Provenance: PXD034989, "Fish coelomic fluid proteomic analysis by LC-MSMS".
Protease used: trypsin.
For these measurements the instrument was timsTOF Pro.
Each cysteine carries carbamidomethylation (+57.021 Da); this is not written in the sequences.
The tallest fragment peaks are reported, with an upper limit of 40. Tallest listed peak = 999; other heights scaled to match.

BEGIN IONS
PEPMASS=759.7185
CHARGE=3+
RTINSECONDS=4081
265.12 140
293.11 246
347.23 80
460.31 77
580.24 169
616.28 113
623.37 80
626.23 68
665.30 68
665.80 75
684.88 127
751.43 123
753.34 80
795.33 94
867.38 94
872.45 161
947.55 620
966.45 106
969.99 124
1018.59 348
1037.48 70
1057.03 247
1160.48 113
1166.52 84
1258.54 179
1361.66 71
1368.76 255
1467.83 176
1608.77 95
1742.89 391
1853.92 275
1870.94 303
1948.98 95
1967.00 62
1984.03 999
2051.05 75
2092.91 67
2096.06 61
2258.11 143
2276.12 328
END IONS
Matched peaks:
265.12,a(2)
293.11,b(2)
347.23,y(3)
460.31,y(4)
580.24,b(9)^2
623.37,y(5)
665.30,b(11)^2
665.80,b(11)^2 13C
872.45,y(15)^2
1258.54,b(10)
1853.92,y(16)-H2O
1967.00,y(17)-H2O
2096.06,y(18)-H2O
Likeliest peptide: YELQCDVHNVAPVEYLTVK
Match confidence: 90%
Modified residues: only the fixed ones | Calculated mass: 2276.1147 Da | Intensity explained: 24% | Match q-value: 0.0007 | Precursor neutral mass: 2276.134 Da